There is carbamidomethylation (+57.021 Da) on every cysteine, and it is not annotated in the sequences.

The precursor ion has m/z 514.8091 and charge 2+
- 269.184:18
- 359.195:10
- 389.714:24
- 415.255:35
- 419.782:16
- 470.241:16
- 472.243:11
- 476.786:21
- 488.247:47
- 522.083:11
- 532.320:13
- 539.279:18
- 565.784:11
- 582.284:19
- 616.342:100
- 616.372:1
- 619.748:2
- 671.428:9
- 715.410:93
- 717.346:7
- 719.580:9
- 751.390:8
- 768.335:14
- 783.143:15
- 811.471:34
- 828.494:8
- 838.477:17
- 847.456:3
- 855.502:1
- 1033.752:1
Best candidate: SLLVKEPSR (confidence 98%)
Modifications: none
Calculated monoisotopic mass: 1027.6026 Da
Mass error: +1.0 ppm
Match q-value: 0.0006
Source protein: mitochondrial processing peptidase (CHLRE_12g523850v5, A8J5P7)
Stretches of unproven order: S1-L2, E6-R9
Ions assigned: y5 616.342; y6 715.410; y4 488.247; y7-NH3 811.471; y4-H2O 470.241; y7 828.494

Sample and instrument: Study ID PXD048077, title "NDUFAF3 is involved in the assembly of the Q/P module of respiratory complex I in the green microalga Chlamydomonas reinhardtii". Sample from Chlamydomonas reinhardtii. Experimental condition: material: purified mitochondria; extract: immunoprecipitation eluate. The digesting enzyme was trypsin. Acquisition was done on Q Exactive.